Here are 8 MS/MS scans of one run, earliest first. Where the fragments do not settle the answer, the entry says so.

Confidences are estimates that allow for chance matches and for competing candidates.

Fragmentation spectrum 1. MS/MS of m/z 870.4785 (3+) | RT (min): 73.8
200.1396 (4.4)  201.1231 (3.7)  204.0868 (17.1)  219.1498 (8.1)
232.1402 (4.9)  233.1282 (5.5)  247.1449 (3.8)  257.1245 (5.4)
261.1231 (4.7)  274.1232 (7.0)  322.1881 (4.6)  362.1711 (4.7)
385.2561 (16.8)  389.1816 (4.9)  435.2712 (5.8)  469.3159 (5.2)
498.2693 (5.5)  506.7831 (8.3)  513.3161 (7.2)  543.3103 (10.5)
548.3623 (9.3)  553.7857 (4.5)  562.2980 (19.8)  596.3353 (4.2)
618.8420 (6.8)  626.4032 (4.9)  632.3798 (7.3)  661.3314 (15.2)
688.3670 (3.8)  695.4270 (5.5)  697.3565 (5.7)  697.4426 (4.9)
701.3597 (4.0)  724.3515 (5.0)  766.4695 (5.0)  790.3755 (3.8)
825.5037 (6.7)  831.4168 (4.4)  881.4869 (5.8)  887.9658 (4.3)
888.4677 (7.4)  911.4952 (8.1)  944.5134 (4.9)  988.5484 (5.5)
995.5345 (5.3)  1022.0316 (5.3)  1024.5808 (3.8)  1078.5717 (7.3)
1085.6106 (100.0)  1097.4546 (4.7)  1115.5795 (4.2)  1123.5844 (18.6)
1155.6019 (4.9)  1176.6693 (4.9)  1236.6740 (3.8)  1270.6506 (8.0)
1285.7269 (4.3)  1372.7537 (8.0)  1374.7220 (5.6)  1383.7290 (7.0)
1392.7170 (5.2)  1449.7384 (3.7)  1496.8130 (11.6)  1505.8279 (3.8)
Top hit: LAHLIFADNQLSSIPYQALQPLR picked at isotope +1
Confidence: very high
Species: Psylliodes chrysocephalus
Fragment assignments:
int(LS): 201.1231
int(PY-CO): 233.1282
int(PY): 261.1231
b3: 322.1881
y3: 385.2561
int(PYQ): 389.1816
b4: 435.2712
b9++: 498.2693
y4: 513.3161
y9++: 543.3103
b5: 548.3623
b10-NH3++: 553.7857
b10++: 562.2980
b11++: 618.8420
y5: 626.4032
b6: 695.4270
b13-NH3++: 697.3565
y6: 697.4426
int(PYQALQ): 701.3597
b7: 766.4695
y7: 825.5037
b8: 881.4869
y8: 988.5484
b9: 995.5345
y18-H2O++: 1022.0316
y19-H2O++: 1078.5717
y9: 1085.6106
b10: 1123.5844
b11: 1236.6740
y11: 1285.7269
y12: 1372.7537
b13-H2O: 1392.7170
b14-H2O: 1505.8279

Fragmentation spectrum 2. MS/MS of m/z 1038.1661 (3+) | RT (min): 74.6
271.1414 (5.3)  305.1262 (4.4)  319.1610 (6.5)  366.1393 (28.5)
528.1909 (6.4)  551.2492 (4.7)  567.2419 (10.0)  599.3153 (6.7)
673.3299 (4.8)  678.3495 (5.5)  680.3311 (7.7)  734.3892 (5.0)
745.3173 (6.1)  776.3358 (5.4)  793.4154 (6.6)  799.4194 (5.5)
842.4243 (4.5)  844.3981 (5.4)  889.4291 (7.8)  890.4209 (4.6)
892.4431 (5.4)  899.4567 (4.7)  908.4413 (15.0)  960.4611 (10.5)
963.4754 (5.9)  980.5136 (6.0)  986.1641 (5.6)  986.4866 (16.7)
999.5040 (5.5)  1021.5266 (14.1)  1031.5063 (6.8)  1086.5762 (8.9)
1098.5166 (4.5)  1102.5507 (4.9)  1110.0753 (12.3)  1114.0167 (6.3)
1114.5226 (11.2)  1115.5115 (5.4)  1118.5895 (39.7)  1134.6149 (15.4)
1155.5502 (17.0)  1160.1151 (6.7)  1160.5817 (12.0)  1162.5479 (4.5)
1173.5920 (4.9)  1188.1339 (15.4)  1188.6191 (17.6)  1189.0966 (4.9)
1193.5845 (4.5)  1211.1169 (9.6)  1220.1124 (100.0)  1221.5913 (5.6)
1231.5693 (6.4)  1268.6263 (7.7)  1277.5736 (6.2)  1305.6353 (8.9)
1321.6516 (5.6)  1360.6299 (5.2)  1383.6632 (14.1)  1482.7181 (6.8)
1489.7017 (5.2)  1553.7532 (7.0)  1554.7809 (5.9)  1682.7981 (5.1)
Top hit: IEHTMDRVGEC[Carbamidomethyl]VEAVDLGSDTFC[Carbamidomethyl]SLIR picked at isotope +3
Confidence: high
Species: Psylliodes chrysocephalus
Fragment assignments:
y9: 1098.5166
y20++: 1114.0167
y20++ isotope: 1114.5226
y10: 1155.5502
y11: 1268.6263
y12: 1383.6632
y13: 1482.7181
y14: 1553.7532
y15: 1682.7981

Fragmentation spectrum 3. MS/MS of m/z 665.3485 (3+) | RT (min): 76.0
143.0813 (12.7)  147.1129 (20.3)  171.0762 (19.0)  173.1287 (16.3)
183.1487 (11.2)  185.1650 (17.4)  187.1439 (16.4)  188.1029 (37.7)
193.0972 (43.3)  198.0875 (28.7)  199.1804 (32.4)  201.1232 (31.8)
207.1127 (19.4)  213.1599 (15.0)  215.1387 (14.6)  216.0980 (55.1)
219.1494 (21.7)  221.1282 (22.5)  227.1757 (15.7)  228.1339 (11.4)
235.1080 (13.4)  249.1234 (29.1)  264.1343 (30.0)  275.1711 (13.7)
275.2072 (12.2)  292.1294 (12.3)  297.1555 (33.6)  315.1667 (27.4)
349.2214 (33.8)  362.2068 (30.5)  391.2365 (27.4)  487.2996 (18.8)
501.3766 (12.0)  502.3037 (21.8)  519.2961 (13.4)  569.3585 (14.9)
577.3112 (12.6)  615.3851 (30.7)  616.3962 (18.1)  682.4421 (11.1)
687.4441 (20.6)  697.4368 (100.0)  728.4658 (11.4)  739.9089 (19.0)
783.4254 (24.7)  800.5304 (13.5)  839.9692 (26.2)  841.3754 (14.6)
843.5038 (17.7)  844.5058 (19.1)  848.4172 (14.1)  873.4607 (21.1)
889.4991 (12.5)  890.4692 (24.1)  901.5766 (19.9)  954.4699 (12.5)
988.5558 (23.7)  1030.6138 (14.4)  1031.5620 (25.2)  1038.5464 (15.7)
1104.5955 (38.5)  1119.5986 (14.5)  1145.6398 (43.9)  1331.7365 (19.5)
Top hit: YGIGVTQ[Deamidated]EIGMDIINIGAK picked at isotope +1
Confidence: low
Next best: YGIGVTQEIGMDIINIGAK picked at isotope +2 [low]
Species: Psylliodes chrysocephalus
Fragment assignments for the leading candidate:
y1: 147.1129
a2: 193.0972
y2-NH3: 201.1232
y3: 275.1711
y5: 502.3037
y6: 615.3851
y7: 728.4658
y8: 843.5038
y8 isotope: 844.5058
y10: 1031.5620

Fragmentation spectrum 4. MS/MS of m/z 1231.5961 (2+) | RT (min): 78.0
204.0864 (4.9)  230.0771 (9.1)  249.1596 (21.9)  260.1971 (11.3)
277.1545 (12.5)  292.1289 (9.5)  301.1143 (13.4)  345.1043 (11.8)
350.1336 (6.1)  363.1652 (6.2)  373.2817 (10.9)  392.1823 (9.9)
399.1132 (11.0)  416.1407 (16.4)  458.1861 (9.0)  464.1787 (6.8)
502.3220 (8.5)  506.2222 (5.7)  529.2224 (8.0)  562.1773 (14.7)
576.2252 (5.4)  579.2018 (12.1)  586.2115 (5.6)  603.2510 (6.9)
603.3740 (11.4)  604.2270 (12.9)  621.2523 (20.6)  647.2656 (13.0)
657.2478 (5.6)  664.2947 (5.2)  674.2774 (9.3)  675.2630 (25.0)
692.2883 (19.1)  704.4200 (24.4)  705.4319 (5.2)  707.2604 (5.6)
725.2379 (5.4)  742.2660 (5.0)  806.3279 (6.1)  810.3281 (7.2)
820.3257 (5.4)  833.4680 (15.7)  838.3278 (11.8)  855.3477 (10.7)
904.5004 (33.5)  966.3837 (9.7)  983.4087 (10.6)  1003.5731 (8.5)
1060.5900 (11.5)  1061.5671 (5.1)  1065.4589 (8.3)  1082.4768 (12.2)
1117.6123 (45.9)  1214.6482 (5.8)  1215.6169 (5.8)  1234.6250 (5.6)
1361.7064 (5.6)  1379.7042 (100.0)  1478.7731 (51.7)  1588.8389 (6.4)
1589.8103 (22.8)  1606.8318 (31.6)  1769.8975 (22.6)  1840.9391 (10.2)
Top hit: YLDNDAYQVFDGGVAETTELLK picked at isotope +1
Confidence: very high
Species: Psylliodes chrysocephalus
Fragment assignments:
int(DN): 230.0771
a2: 249.1596
y2: 260.1971
b2: 277.1545
int(YQ): 292.1289
int(NDA): 301.1143
int(DND): 345.1043
int(DAY): 350.1336
int(AYQ): 363.1652
y3: 373.2817
b3: 392.1823
int(DNDA): 416.1407
int(LDND): 458.1861
int(NDAY): 464.1787
y4: 502.3220
b4: 506.2222
y5: 603.3740
b5-NH3: 604.2270
b5: 621.2523
a6: 664.2947
b6-H2O: 674.2774
b6-NH3: 675.2630
b6: 692.2883
y6: 704.4200
y7: 833.4680
b7-NH3: 838.3278
b7: 855.3477
y8: 904.5004
b8-NH3: 966.3837
b8: 983.4087
y9: 1003.5731
y10: 1060.5900
b9-NH3: 1065.4589
b9: 1082.4768
y11: 1117.6123
y12-NH3: 1215.6169
y13-H2O: 1361.7064
y13: 1379.7042
y14: 1478.7731
y15-H2O: 1588.8389
y15-NH3: 1589.8103
y15: 1606.8318
y16: 1769.8975
y17: 1840.9391

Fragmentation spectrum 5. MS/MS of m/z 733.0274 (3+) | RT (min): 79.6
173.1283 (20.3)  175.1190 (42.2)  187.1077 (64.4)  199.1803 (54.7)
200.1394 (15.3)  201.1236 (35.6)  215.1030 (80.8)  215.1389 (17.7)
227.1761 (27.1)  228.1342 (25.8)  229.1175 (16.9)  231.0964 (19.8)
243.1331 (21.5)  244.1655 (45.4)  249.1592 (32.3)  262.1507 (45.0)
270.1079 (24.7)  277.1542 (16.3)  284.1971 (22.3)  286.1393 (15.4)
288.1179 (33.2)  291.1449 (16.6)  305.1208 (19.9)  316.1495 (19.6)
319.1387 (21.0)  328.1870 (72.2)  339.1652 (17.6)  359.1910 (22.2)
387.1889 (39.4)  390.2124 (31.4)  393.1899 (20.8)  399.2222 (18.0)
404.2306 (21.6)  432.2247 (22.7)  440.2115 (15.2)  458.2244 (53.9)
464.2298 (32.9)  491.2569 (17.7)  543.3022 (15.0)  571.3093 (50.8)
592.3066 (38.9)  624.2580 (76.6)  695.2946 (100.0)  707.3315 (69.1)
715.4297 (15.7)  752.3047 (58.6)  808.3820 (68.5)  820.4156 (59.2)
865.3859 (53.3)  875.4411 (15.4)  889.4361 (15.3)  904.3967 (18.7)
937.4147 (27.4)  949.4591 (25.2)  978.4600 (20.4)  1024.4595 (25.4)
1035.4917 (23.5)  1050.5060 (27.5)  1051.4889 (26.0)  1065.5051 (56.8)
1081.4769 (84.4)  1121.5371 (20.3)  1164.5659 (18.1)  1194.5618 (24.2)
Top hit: ATDVAIIGGGFLGSELAC[Carbamidomethyl]AMSR picked at isotope +1
Confidence: high
Species: Psylliodes chrysocephalus
Fragment assignments:
y1: 175.1190
int(IGG): 228.1342
y2: 262.1507
b3-H2O: 270.1079
int(VAI): 284.1971
int(DVA): 286.1393
b3: 288.1179
int(TDV): 316.1495
int(GGGF): 319.1387
a4: 359.1910
b4: 387.1889
y3: 393.1899
int(DVAI): 399.2222
b5-H2O: 440.2115
b5: 458.2244
y4: 464.2298
b6: 571.3093
y5: 624.2580
y6: 695.2946
y7: 808.3820
y8: 937.4147
y9: 1024.4595
y10: 1081.4769
y11: 1194.5618

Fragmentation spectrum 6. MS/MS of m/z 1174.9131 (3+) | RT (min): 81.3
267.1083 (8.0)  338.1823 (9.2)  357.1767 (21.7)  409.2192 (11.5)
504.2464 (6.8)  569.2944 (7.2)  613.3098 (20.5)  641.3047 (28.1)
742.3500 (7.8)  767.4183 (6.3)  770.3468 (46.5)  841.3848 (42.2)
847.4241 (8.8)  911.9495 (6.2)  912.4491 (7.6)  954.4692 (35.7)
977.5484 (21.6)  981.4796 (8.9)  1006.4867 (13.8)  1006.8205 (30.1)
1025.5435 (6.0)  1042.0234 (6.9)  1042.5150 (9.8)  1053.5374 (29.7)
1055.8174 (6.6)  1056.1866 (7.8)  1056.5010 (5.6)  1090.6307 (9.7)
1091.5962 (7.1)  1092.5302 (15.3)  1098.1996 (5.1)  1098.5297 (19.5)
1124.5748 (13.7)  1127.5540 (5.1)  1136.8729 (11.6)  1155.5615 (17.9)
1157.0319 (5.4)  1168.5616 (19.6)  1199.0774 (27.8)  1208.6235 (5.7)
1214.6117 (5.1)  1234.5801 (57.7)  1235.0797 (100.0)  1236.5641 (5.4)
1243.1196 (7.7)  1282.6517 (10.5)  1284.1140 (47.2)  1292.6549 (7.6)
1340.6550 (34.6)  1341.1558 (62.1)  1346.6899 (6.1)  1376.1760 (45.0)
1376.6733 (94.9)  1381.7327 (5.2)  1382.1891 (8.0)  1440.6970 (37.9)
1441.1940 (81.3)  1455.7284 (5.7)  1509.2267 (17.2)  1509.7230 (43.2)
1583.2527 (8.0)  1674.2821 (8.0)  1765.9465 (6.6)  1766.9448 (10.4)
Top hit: IDQFHEALVASGAVMEEALGWERPAYFVNDR picked at isotope +2
Confidence: high
Species: Psylliodes chrysocephalus
Fragment assignments:
int(HE): 267.1083
b3: 357.1767
b4: 504.2464
y9++: 569.2944
a5: 613.3098
b5: 641.3047
a6: 742.3500
b6: 770.3468
b7: 841.3848
y14++: 847.4241
y15++: 911.9495
y15++ isotope: 912.4491
b8: 954.4692
y8: 981.4796
b19++: 1006.4867
a9: 1025.5435
b9: 1053.5374
y29+++: 1098.1996
y29+++ isotope: 1098.5297
b10: 1124.5748
y20++: 1155.5615
p-NH3+++: 1168.5616
y21++: 1199.0774
y22++: 1234.5801
y22++ isotope: 1235.0797
y23++: 1284.1140
y24++: 1340.6550
y24++ isotope: 1341.1558
y25++: 1376.1760
y25++ isotope: 1376.6733
y26++: 1440.6970
y26++ isotope: 1441.1940
y27++: 1509.2267
y12: 1509.7230

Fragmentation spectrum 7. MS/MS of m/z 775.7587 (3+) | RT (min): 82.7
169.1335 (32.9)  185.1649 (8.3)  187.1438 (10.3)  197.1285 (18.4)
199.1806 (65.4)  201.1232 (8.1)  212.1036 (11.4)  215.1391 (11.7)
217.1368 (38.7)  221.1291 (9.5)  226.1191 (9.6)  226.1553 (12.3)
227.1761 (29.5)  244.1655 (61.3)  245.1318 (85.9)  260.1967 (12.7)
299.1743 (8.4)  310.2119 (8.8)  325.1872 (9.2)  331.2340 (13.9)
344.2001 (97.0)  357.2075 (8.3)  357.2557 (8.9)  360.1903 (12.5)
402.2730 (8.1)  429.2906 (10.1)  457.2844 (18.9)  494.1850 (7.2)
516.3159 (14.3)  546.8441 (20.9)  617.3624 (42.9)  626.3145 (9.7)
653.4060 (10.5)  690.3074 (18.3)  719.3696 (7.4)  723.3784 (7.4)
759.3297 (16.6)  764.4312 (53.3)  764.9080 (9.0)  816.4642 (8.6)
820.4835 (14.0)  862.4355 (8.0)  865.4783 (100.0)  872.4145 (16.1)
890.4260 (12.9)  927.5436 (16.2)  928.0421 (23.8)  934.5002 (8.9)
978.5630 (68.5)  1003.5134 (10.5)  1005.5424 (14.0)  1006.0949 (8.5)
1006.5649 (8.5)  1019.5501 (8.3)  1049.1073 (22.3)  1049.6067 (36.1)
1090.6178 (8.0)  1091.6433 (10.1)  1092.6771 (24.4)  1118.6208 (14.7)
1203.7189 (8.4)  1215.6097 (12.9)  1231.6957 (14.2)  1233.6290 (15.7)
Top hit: IMVLPVYGTGDSIITFTNAALK picked at isotope +1
Confidence: very high
Species: Psylliodes chrysocephalus
Fragment assignments:
int(PV-CO): 169.1335
int(IT-CO): 187.1438
int(PV): 197.1285
int(II-CO): 199.1806
int(SI): 201.1232
int(IT): 215.1391
a2: 217.1368
int(II): 227.1761
b2: 245.1318
y2: 260.1967
int(VLP): 310.2119
y3: 331.2340
b3: 344.2001
int(PVY): 360.1903
y4: 402.2730
a4: 429.2906
b4: 457.2844
y5: 516.3159
y6: 617.3624
b6: 653.4060
y7: 764.4312
b7: 816.4642
y8: 865.4783
y18++: 934.5002
y9: 978.5630
y10: 1091.6433
b12-H2O: 1215.6097
b12: 1233.6290

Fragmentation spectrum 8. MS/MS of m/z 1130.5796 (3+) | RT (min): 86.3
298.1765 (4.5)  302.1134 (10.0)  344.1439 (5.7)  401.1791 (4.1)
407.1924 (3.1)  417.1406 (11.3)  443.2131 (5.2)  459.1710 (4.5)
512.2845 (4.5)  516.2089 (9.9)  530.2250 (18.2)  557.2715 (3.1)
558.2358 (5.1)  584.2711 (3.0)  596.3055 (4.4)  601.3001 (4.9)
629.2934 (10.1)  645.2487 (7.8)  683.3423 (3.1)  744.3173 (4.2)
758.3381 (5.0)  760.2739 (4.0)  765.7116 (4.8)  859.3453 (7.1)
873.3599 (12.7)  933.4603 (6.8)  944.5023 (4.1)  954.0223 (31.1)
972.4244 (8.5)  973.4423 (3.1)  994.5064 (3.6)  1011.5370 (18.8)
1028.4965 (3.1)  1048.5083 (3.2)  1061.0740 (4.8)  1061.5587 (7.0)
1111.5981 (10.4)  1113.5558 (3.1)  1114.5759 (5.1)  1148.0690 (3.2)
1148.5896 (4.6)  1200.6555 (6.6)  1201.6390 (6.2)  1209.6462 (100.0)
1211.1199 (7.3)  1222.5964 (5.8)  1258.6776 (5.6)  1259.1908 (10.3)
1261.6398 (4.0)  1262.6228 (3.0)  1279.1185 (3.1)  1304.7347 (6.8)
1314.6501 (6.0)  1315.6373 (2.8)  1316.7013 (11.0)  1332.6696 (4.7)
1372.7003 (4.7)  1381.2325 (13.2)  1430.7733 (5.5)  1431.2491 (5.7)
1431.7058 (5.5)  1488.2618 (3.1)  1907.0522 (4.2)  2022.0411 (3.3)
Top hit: IDWDVEDVPVTVN[Deamidated]GLGFIDRPLAATVSNTFK
Confidence: high
Species: Psylliodes chrysocephalus
Fragment assignments:
int(PVT): 298.1765
int(DW): 302.1134
int(DVE): 344.1439
int(WDV): 401.1791
int(DWD): 417.1406
int(VEDV): 443.2131
int(DVED): 459.1710
int(DWDV): 516.2089
b4: 530.2250
y5: 596.3055
a5: 601.3001
b5: 629.2934
b6: 758.3381
b7: 873.3599
y18++: 954.0223
b8: 972.4244
y19++: 1011.5370
y20++: 1061.0740
y21++: 1111.5981
y23-H2O++: 1200.6555
y23++: 1209.6462
y24++: 1259.1908
y12: 1304.7347
y25++: 1316.7013
y26-NH3++: 1372.7003
y26++: 1381.2325
y27++: 1430.7733
y28++: 1488.2618
y18: 1907.0522
y19: 2022.0411

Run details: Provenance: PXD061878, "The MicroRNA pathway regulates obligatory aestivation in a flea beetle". Species of origin: Psylliodes chrysocephalus. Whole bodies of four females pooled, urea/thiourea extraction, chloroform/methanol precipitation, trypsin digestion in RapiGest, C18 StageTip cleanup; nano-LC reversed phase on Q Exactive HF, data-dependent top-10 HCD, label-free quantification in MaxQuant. Proteins were cut into peptides with trypsin. Fragmentation mode: HCD.